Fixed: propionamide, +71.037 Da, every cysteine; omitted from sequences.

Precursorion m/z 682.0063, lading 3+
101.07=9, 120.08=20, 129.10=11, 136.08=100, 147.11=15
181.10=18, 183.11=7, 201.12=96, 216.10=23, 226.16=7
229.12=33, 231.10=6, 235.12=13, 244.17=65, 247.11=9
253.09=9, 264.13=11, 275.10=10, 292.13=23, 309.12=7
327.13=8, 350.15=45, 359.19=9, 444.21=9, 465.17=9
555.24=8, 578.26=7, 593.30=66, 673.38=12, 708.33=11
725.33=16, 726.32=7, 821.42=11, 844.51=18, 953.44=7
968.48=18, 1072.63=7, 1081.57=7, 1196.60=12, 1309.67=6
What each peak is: y1 (147.11), y2 (244.17), y3 (359.19), y5 (593.30), y6 (708.33), y7 (821.42), y8 (968.48), y9 (1081.57), y10 (1196.60), y11 (1309.67), b2 (229.12), y1-18 (129.10), y2-18 (226.16), a2 (201.12), int QS (216.10), int PH (235.12), int HD (253.09), int YQ-28 (264.13), int YQ (292.13), int DPH (350.15), int SQLD (444.21), int DPHD (465.17), imm Q (101.07), imm F (120.08), imm Y (136.08)
Call: DLYQSQLDIFLDPHDPK
Posterior probability: 99%
Mods: none
Elemental formula: C93H138N22O30
Calculated monoisotopic mass: 2042.9949 Da
Precursor mass error: +1.1 ppm
Intensity explained: 81%
Precursor neutral mass: 2042.997 Da

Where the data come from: Digestion protease: trypsin. Instrument: Q Exactive.